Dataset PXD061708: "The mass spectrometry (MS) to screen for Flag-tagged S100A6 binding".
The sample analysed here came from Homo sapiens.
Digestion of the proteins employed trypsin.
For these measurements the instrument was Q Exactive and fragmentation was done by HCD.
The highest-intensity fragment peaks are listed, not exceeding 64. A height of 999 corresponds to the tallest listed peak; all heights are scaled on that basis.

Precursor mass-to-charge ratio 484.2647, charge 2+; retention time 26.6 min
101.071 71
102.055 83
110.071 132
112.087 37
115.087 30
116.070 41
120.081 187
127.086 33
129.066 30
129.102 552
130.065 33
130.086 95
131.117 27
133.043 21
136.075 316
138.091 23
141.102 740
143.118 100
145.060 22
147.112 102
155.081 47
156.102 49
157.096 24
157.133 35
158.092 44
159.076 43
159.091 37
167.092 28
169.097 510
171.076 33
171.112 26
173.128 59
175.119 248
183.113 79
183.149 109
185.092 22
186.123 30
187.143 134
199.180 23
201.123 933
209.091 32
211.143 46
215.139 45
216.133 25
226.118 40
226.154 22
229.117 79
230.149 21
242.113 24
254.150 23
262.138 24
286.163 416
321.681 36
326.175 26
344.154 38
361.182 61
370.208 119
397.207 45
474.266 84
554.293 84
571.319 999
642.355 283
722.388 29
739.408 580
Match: DLPAPIE(cam)R 90%
Modified residues: carbamidomethylation on E7
Precursor error: +1.4 ppm
Share of listed intensity explained: 66%
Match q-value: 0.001
Order not shown by the fragments: D1-L2
Peak assignments: 175.119 = y1, 361.182 = y2, 474.266 = y3, 571.319 = y4, 286.163 = y4^2+, 642.355 = y5, 321.681 = y5^2+, 739.408 = y6, 370.208 = y6^2+, 229.117 = b2, 397.207 = b4, 158.092 = y1-NH3, 344.154 = y2-NH3, 554.293 = y4-NH3, 722.388 = y6-NH3, 201.123 = a2, 141.102 = int PA-CO, 169.097 = int PA, 183.149 = int LP-CO, 211.143 = int LP, 112.087 = imm R-NH3